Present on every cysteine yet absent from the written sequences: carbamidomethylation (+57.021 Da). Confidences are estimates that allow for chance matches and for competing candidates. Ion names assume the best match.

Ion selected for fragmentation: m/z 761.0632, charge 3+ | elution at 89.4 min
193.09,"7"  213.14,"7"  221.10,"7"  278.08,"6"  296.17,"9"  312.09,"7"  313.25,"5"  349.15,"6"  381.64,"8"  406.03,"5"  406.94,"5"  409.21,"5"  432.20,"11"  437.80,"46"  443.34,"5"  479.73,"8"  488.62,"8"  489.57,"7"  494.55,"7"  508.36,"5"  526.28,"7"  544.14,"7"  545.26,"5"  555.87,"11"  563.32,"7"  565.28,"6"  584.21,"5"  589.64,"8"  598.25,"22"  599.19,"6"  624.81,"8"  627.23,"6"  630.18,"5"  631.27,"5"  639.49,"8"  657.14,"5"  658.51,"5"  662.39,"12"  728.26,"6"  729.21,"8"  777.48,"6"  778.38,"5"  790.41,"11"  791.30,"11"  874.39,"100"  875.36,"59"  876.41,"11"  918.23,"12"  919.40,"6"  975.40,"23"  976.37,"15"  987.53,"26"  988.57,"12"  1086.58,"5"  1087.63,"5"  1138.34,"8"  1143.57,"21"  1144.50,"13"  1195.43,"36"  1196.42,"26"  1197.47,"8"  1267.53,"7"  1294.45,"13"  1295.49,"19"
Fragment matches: 432.20 (y4+), 662.39 (y6+), 777.48 (y7+), 874.39 (y8+), 437.80 (y8++), 987.53 (y9+), 1086.58 (y10+), 1143.57 (y11+), 296.17 (b3+), 409.21 (b4+), 627.23 (b6+), 790.41 (b7+), 918.23 (b8+), 975.40 (b9+), 488.62 (b9++), 1138.34 (b10+), 1195.43 (b11+), 598.25 (b11++), 1294.45 (b12+), 278.08 (b3-H2O+), 875.36 (y8+ iso1), 919.40 (b8+ iso1), 976.37 (b9+ iso1), 988.57 (y9+ iso1), 1144.50 (y11+ iso1), 1196.42 (b11+ iso1)
Sequences that fit:
- TGHLFAYQGYGVIPDVMTLAK	99%
Mass error: +2.8 ppm; Intensity explained: 66%; Backbone bonds with an ion: 13 of 20; Source protein: Acetylornithine aminotransferase (argD, D6GTY0); Position in protein: 237-257; Protein's organism: Filifactor alocis; Precursor neutral mass: 2280.168 Da

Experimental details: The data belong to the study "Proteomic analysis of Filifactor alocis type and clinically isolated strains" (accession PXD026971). The specimen is from Filifactor alocis. Conditions of this sample: material: cells; medium: fastidious anaerobe agar; time: 3 days; extract: tryptic digest (PreOmics iST). Digestion protease: trypsin. Measured on Orbitrap Fusion (HCD). The fragment scans are low resolution (about ±0.5 m/z).